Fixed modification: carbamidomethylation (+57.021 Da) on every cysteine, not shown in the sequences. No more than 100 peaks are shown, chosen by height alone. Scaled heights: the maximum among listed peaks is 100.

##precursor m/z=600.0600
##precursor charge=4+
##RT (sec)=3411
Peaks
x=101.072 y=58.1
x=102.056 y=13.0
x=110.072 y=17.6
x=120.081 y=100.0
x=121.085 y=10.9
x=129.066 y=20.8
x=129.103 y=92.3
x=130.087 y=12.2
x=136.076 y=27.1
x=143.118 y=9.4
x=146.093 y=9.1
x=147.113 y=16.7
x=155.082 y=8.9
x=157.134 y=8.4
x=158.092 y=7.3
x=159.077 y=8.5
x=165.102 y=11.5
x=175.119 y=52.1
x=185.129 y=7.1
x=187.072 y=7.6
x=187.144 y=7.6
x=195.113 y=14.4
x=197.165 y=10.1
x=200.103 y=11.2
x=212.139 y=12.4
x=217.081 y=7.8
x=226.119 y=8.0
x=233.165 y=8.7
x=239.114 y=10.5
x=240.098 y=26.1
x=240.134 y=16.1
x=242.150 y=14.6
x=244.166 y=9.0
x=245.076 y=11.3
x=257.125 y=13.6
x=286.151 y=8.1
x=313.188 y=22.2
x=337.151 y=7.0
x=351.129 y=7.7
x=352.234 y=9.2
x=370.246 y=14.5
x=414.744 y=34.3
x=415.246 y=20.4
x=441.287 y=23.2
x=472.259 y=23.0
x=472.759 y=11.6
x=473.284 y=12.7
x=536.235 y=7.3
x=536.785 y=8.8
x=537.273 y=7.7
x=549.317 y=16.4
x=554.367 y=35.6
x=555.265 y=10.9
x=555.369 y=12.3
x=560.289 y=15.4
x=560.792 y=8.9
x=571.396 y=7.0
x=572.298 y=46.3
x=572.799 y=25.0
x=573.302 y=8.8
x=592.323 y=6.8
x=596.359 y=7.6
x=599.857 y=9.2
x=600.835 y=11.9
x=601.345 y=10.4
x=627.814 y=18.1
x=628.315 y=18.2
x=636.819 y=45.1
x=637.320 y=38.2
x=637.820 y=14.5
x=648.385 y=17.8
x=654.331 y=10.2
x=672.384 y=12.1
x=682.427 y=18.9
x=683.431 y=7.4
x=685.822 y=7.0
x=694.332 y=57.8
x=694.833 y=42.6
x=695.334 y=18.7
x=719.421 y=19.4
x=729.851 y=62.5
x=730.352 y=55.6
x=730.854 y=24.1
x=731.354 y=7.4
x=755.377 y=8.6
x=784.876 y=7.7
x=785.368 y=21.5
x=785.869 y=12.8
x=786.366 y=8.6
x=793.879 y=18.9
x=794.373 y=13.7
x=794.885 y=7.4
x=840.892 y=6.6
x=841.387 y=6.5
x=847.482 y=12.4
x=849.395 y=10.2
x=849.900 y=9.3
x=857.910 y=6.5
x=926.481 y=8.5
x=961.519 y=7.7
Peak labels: y1+ +R = 175.119, y4+ +GLQ = 473.284, y6+ +AQ = 672.384, y7++ +R = 414.744, y8++ +D = 472.259, y9++ +E = 536.785, y10++ +A = 572.298, y11++ +E = 636.819, y12++ +D = 694.332, y13++ +A = 729.851, y14++ +Q = 793.879, b3+ +KIQ = 370.246, b4+ +A = 441.287, b5+ +L = 554.367, b6+ +Q = 682.427, b11++ = 627.814, b14++ +AED = 785.368, y1-NH3+ = 158.092, y2-NH3+ = 286.151, y8-NH3+ = 926.481, y12-NH3++ = 685.822, y14-H2O++ = 784.876, y15-H2O++ = 849.395, b3-H2O+ = 352.234, b4-H2O++ = 212.139, b12-H2O++ = 654.331, internal AL-CO = 157.134, internal AD-CO = 159.077, internal AL = 185.129, internal AD = 187.072, internal QA = 200.103, internal DE-CO = 217.081, internal IQ = 242.150, internal DE = 245.076, internal AQG = 257.125, internal IQA = 313.188, immonium Q = 101.072, immonium E = 102.056, y7++ isotope = 415.246, y8++ isotope = 472.759, b5+ isotope = 555.369, y10++ isotope = 572.799, y10++ 2nd isotope = 573.302, b11++ isotope = 628.315, y11++ isotope = 637.320, y11++ 2nd isotope = 637.820, b6+ isotope = 683.431, y12++ isotope = 694.833, y12++ 2nd isotope = 695.334, y13++ isotope = 730.352, y13++ 2nd isotope = 730.854, y13++ 3rd isotope = 731.354, b14++ isotope = 785.869, b14++ 2nd isotope = 786.366, y15-H2O++ isotope = 849.900
ID: KIQALQQ(deam)QADEAEDRAQGLQR
Conf.: 0.50
Alternatives: KIQALQQQADEAEDRAQGLQR with an M+1 precursor 0.45
Organism: Homo sapiens

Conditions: Sample species: Homo sapiens. The sample: material: peripheral blood mononuclear cells; treatment: inflammatory stimulation; extract: nuclear proteins; method: Q Exactive LC-MS/MS. Proteins were digested with trypsin. Fragmentation mode: HCD.